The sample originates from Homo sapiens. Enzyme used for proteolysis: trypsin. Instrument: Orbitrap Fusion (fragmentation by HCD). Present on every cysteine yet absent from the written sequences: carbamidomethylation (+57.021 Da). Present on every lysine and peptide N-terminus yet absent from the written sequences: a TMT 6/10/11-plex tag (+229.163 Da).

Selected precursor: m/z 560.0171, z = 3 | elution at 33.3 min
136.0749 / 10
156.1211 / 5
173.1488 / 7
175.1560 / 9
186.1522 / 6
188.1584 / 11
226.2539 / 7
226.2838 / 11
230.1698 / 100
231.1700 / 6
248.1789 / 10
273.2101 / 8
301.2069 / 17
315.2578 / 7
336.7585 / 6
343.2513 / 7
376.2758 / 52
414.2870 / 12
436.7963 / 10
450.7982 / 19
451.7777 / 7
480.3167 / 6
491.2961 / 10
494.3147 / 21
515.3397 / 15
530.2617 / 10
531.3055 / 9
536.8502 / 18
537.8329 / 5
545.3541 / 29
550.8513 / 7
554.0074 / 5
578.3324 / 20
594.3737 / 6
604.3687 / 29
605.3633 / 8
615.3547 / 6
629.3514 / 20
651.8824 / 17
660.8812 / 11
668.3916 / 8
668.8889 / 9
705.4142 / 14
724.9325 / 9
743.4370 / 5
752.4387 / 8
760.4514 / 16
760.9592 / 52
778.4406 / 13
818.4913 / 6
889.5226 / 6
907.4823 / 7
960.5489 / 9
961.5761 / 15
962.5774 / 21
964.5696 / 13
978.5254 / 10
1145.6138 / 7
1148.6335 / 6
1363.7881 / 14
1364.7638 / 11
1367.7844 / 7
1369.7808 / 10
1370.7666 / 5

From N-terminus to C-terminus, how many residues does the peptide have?
Residue count: 9.

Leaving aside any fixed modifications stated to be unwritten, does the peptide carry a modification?
None to report.

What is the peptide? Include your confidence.
LKAESLSDK
Match probability: 99%
Runners-up: none in contention

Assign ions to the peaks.
230.17 whole tag | 315.26 a1 | 343.25 b1 | 376.28 y1 | 450.80 b4^2 | 491.30 y2 | 494.31 b5^2 | 550.85 b6^2 | 554.01 parent-18^3 | 578.33 y3 | 594.37 b7^2 | 651.88 b8^2 | 668.39 y8^2 | 668.89 y8^2 iso1 | 760.45 y5-18 | 778.44 y5 | 907.48 y6 | 978.53 y7

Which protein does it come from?
Citron Rho-interacting kinase (CIT, O14578), residues 1112 to 1120.

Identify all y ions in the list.
y1, y2, y3, y5, y6, y7 and y8.

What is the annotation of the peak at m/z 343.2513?
Assignment for m/z 343.2513: b1, i.e. the first residue (L), charge 1+.